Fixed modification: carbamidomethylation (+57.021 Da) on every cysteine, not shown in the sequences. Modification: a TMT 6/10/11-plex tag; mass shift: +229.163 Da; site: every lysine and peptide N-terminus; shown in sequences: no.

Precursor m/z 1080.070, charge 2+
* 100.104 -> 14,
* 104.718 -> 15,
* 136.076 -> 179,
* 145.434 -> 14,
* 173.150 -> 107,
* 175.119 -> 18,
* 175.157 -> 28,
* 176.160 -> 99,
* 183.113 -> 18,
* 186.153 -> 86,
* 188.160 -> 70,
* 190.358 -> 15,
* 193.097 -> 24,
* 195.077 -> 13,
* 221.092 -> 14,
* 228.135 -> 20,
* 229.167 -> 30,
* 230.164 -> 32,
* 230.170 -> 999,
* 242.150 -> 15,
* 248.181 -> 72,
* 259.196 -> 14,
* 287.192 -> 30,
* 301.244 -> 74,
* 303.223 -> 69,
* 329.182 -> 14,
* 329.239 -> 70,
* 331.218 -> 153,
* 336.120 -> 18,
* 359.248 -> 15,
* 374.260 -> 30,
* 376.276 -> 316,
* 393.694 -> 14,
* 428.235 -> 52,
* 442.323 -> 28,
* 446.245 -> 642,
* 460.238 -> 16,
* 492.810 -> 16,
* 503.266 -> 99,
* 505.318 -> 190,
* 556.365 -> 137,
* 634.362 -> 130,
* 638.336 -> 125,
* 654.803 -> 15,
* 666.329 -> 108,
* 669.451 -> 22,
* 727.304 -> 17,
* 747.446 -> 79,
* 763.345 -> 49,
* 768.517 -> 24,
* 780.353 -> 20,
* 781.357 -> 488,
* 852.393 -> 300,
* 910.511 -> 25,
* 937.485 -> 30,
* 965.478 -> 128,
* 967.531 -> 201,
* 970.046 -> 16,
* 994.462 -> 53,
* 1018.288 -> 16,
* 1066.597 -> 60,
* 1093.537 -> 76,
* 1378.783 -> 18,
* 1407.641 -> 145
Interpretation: TDGYDAIQVGYLEEK (confidence 0.99)
Calculated mass: 2158.1200 Da
Matched intensity: 77%
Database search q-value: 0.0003
Protein match: Large ribosomal subunit protein uL3c (rpl3, Q4G364)
Taxon: Emiliania huxleyi
Neutral mass: 2158.125 Da
Residues the ladder does not order: none
Peak assignments: 376.276: y1, 505.318: y2, 634.362: y3, 747.446: y4, 910.511: y5, 967.531: y6, 1066.597: y7, 1378.783: y10, 331.218: b1, 446.245: b2, 503.266: b3, 666.329: b4, 781.357: b5, 852.393: b6, 965.478: b7, 1093.537: b8, 359.248: y1-NH3, 428.235: b2-H2O, 763.345: b5-H2O, 303.223: a1, 638.336: a4, 937.485: a7, 193.097: internal-GY-CO, 221.092: internal-GY, 228.135: internal-QV, 242.150: internal-IQ, 336.120: internal-DGY, 136.076: Imm-Y, 230.170: cleaved tag

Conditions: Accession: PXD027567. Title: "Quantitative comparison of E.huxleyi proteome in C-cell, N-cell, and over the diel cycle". The specimen is from Emiliania huxleyi. Proteolytic enzyme: trypsin. How were the spectra acquired? On Q Exactive HF, using HCD.